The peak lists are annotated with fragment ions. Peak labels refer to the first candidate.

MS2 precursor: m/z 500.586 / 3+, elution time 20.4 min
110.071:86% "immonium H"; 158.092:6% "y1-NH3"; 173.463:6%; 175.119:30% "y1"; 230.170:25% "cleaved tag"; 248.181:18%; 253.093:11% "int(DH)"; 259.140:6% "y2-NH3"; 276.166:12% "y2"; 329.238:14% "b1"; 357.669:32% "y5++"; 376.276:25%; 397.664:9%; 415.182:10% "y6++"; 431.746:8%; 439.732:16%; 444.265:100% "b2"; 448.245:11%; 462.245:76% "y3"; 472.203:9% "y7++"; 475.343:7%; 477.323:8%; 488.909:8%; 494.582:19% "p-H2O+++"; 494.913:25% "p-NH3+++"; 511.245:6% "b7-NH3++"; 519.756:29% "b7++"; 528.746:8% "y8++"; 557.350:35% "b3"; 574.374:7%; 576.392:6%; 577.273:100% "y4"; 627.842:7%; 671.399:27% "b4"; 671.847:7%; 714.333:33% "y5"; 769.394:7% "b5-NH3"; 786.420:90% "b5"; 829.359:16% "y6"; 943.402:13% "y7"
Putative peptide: (+229.16)-VDINDHDWTR
Conf.: confident
Other candidates: none
Chemical formula: C62[13C]4H99N18[15N]O21 | Matched intensity: 85% | Backbone bonds with an ion: 9 of 9 | From protein: Semenogelin-2 (SEMG2, Q02383) | Taxon: Homo sapiens | Observed mass: 1498.736 Da

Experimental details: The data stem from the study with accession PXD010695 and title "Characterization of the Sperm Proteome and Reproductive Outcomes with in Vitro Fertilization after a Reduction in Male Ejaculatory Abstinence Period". This sample is of Homo sapiens origin. Experimental condition: material: sperm from semen; clinical group: normal. The protein sample was treated with trypsin for digestion. MS/MS on Orbitrap Fusion, fragmentation by HCD.